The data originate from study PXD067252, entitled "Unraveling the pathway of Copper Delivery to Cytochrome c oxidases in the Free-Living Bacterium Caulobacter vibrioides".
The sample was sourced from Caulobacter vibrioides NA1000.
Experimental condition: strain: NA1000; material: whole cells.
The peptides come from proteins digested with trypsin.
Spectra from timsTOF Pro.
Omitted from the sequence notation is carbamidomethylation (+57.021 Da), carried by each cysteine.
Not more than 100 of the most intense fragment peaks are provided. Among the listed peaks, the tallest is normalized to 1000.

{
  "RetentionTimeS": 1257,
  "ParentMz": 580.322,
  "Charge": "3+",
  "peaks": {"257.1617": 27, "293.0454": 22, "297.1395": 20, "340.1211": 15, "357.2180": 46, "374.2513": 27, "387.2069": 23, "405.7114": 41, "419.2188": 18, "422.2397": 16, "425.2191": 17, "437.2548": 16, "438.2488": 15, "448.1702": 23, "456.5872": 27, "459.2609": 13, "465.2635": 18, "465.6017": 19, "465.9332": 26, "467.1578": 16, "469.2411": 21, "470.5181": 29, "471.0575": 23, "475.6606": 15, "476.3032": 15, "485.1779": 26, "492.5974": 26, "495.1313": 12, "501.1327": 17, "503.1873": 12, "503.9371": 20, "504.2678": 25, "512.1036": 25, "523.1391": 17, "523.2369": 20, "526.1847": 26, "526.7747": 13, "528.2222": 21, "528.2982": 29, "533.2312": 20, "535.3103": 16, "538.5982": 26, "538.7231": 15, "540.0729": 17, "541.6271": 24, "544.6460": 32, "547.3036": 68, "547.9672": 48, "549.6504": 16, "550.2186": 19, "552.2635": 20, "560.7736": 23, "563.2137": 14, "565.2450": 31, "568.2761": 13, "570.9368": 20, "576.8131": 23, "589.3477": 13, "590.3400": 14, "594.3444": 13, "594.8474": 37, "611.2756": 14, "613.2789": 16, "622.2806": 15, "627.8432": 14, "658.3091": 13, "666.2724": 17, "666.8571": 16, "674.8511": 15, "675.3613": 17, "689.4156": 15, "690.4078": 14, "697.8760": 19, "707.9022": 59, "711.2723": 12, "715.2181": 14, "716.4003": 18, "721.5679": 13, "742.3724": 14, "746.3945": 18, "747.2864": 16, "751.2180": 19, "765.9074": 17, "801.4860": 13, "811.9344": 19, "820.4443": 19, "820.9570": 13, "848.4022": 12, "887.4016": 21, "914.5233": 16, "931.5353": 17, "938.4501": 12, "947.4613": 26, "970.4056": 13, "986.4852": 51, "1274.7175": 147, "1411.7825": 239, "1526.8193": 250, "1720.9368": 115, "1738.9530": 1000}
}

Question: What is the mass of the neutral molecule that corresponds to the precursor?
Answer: A neutral mass of 1737.944 Da follows from (m/z − 1.00728) × 3.

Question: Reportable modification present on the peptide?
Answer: No reportable modification.

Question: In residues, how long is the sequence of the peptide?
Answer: It has 15 residues.

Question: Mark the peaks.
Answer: 357.2180: y3-NH3 | 374.2513: y3 | 535.3103: y9-NH3^2 | 547.3036: y14^3 | 589.3477: y5 | 594.3444: y10^2 | 674.8511: b12-NH3^2 | 697.8760: y12-NH3^2 | 801.4860: y7 | 811.9344: y14-NH3^2 | 820.4443: y14^2 | 1274.7175: y11 | 1411.7825: y12 | 1526.8193: y13 | 1738.9530: prec

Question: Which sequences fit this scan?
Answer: {"VLDHSTREIVNTAKR": "secure"}